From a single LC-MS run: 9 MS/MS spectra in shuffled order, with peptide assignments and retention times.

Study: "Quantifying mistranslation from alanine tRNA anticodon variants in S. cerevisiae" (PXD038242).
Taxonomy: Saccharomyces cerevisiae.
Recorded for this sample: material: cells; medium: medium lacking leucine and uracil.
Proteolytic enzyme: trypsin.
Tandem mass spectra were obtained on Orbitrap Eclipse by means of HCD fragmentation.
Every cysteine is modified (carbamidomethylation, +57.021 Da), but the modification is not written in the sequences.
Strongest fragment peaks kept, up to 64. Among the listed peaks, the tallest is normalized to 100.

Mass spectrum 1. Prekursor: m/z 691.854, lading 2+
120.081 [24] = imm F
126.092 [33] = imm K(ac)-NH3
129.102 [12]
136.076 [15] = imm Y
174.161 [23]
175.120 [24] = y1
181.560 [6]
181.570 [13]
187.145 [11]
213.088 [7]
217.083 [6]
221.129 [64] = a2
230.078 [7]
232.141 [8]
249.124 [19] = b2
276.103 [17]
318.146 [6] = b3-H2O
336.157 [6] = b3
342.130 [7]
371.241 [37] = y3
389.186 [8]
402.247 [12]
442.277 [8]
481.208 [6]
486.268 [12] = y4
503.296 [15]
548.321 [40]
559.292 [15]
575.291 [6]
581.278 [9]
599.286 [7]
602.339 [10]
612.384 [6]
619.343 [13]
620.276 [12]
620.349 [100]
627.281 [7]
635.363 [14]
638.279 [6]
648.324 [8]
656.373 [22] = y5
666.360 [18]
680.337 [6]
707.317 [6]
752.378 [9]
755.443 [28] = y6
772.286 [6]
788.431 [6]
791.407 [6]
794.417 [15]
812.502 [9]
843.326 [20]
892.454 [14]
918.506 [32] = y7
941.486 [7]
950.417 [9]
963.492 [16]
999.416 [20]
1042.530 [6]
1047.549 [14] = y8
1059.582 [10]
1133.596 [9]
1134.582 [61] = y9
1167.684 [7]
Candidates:
* TFSEYVK(+42.01)DPVR [99%]
Apparently also in the isolation window: CHLNSCAVGIATQDPYLR (3+), giving y4 = 548.321; b6 = 772.286; y6 = 791.407; b7 = 843.326; y7 = 892.454; y8 = 963.492; b9 = 999.416; y10 = 1133.596
RT: 48.9 min

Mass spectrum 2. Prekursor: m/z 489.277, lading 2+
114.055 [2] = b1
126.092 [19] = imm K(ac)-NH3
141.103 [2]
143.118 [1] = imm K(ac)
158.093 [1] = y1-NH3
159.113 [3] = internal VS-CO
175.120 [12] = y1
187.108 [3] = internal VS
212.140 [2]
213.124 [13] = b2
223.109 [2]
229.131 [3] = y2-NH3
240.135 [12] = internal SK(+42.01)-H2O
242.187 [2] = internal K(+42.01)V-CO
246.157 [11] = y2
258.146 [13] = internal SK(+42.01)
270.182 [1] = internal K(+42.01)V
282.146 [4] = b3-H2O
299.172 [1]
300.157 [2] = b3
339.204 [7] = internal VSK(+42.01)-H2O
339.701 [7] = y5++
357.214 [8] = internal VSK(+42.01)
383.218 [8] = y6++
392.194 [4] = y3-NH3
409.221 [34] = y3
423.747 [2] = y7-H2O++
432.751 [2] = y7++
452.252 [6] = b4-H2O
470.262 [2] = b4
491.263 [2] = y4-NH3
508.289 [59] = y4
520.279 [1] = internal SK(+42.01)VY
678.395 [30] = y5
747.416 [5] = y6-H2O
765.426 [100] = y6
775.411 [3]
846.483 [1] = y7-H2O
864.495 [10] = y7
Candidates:
* (+42.01)-AVSK(+42.01)VYAR [99%]
RT: 43.4 min

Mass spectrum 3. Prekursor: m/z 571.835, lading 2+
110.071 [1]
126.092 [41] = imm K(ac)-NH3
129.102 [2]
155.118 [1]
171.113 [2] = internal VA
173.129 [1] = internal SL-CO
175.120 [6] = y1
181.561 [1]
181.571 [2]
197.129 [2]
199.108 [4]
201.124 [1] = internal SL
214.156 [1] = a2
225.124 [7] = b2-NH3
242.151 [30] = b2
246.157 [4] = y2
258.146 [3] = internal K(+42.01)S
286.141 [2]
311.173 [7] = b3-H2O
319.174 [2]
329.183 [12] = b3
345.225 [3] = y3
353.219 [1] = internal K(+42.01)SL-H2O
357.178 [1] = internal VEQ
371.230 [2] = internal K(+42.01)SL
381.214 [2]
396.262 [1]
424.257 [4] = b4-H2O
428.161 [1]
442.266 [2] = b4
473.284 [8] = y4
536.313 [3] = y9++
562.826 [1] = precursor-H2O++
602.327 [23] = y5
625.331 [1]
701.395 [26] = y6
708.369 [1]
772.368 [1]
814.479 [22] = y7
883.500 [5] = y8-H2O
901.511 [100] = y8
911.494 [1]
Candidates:
* AK(+42.01)SLVEQVAR [99%]
RT: 38.3 min

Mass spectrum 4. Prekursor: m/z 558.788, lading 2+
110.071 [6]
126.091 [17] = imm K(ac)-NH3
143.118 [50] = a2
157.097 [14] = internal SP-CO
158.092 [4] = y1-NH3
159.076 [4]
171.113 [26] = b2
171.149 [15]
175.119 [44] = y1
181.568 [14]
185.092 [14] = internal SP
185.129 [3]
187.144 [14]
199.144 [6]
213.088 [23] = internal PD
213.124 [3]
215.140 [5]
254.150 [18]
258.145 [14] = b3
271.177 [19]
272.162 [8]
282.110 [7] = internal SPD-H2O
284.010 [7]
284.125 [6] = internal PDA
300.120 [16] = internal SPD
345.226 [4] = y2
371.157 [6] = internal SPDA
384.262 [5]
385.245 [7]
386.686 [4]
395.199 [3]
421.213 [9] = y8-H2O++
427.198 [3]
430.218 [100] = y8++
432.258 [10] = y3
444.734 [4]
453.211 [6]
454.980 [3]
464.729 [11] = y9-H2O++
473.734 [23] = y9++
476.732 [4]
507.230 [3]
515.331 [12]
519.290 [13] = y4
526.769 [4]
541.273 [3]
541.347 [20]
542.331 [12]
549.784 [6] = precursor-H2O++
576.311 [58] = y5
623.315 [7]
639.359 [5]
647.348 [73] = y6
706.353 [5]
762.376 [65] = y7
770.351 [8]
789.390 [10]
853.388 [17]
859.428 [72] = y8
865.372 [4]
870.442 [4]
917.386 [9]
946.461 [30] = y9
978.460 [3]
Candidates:
* GISPDAGSSK(+42.01)R [99%]
RT: 16.3 min

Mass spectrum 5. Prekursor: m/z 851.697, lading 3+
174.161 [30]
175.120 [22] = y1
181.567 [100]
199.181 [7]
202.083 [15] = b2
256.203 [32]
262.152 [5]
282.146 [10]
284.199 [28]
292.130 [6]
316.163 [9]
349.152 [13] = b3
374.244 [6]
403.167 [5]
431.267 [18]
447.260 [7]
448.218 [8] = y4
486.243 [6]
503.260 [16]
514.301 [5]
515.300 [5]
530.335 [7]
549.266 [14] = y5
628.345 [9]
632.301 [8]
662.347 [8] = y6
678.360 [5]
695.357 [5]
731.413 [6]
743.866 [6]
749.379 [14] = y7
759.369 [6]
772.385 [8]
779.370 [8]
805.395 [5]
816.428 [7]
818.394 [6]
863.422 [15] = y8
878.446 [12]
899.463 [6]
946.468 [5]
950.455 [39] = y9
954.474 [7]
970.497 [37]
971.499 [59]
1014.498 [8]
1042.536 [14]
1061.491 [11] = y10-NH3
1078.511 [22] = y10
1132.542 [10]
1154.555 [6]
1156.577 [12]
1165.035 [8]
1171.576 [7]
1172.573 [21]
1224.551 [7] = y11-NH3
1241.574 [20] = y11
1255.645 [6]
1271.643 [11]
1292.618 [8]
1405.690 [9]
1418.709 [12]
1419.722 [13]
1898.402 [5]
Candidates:
* SNFMDDSADDTLYQSNSLTSADR [99%]
RT: 57.4 min

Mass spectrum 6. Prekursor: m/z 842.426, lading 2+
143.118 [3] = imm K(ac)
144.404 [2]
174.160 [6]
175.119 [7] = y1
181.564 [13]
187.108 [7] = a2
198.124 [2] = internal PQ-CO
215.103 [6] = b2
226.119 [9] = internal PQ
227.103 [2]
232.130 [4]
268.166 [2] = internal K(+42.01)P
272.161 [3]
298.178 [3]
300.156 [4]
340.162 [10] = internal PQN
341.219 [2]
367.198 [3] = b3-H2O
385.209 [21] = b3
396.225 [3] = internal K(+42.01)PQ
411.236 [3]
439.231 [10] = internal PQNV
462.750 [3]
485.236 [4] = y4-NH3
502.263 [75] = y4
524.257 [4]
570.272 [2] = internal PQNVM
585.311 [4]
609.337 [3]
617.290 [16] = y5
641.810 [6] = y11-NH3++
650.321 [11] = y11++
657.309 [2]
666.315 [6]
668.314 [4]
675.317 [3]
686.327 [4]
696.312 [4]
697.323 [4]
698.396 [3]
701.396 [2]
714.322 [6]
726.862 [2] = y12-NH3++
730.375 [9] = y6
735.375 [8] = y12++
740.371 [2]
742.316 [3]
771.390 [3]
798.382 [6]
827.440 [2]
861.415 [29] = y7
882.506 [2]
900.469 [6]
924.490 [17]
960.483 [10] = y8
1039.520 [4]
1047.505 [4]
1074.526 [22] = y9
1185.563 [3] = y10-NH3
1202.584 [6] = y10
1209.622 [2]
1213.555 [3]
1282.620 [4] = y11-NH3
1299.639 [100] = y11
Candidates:
* DVK(+42.01)PQNVMIDPTER [99%]
RT: 50.1 min

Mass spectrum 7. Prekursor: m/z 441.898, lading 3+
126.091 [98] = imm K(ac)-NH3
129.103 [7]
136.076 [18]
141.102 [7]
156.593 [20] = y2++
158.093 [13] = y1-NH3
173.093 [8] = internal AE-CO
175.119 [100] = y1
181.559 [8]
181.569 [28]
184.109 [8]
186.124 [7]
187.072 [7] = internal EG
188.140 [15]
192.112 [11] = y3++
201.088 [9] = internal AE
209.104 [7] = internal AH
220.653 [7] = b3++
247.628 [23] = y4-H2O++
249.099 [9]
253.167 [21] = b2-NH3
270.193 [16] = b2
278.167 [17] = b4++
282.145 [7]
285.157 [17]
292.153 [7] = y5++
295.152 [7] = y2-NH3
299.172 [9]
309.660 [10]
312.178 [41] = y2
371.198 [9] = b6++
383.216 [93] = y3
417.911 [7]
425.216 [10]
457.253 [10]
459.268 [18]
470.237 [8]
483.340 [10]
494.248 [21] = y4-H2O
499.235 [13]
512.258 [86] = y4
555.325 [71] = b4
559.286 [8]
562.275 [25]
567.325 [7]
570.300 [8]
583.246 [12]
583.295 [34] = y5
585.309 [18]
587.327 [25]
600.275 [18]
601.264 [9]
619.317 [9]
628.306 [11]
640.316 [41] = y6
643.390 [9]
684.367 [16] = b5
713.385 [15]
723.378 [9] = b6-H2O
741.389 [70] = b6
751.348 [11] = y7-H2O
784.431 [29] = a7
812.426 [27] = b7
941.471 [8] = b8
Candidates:
* LRK(+42.01)DEGAEAHR [99%]
RT: 10.3 min

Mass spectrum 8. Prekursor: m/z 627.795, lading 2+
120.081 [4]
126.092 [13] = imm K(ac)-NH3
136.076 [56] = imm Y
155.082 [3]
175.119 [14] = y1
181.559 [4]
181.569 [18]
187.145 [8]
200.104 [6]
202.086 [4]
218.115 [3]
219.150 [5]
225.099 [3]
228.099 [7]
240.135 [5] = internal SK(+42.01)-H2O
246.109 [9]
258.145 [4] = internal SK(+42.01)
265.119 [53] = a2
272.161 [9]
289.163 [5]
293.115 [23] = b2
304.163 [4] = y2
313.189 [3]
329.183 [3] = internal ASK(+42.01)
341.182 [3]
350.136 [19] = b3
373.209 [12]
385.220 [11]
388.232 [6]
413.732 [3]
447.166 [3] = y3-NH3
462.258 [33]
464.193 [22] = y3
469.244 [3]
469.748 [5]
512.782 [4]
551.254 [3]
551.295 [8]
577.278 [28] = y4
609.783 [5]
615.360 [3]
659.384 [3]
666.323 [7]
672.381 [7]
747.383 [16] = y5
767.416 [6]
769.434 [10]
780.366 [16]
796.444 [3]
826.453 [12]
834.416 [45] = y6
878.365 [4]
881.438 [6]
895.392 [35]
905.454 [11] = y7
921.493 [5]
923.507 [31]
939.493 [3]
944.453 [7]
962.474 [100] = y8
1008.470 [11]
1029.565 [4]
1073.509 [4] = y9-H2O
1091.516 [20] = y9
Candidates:
* YEGASK(+42.01)ICER [99%]
RT: 24.8 min

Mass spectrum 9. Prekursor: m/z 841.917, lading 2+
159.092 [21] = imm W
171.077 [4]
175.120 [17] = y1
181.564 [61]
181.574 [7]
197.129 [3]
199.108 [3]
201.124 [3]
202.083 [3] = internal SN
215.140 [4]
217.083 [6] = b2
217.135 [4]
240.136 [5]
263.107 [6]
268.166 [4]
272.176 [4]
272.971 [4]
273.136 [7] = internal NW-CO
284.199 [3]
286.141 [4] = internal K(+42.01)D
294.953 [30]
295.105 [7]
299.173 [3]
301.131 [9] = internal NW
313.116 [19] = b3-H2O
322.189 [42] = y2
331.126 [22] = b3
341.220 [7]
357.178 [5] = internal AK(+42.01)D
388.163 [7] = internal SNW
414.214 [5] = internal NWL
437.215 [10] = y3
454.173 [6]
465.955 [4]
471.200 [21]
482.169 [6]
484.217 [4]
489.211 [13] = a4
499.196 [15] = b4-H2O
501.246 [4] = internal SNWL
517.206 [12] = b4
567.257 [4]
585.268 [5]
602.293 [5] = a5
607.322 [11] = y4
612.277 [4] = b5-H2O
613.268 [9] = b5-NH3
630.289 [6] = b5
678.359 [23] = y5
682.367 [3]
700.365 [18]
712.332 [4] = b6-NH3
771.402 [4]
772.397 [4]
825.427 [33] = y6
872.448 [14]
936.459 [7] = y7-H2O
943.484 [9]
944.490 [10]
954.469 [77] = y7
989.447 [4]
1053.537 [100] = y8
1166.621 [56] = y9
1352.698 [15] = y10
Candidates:
* ESNWLVEFAK(+42.01)DFR [99%]
RT: 97.0 min